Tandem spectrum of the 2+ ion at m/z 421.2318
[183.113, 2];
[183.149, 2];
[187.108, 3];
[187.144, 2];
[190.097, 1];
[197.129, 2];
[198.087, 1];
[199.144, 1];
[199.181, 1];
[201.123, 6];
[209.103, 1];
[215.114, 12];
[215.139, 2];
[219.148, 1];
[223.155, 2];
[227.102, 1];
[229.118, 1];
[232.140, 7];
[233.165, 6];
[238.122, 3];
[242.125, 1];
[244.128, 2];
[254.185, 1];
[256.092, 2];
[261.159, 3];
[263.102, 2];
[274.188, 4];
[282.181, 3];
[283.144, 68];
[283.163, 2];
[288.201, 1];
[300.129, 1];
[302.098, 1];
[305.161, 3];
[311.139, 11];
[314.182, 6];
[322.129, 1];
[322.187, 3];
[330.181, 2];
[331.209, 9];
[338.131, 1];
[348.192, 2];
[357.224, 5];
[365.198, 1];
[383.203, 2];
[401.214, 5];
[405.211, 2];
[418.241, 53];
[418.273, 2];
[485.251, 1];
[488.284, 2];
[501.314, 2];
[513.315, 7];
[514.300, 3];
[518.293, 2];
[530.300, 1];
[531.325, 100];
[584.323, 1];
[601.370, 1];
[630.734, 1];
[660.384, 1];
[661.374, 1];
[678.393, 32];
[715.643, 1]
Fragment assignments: 232.140 [y2 +GR], 331.209 [y3 +V], 418.241 [y4 +S], 531.325 [y5 +L], 678.393 [y6 +F], 311.139 [b2 +YF], 215.114 [y2-NH3], 314.182 [y3-NH3], 401.214 [y4-NH3], 513.315 [y5-H2O], 514.300 [y5-NH3], 660.384 [y6-H2O], 283.144 [a2], 183.113 [int. LS-H2O], 187.108 [int. SV], 201.123 [int. LS], 233.165 [int. FL-CO], 244.128 [int. SVG], 261.159 [int. FL], 330.181 [int. FLS-H2O], 348.192 [int. FLS]
Best candidate: YFLSVGR (very high, 99%)
Molecular formula: C40H60N10O10
Calculated monoisotopic mass: 840.4494 Da
Share of listed intensity explained: 82%
Backbone bonds with an ion: 5 of 6
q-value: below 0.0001
Neutral mass: 840.449 Da
Residues whose order the peaks leave open: G6-R7

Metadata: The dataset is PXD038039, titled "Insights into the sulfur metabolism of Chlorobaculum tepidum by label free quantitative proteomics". In terms of species, the sample is from Chlorobaculum tepidum TLS. Sample details: material: whole cell lysate; time: 20 hours post incubation. Digestion: trypsin. Dissociation method: HCD.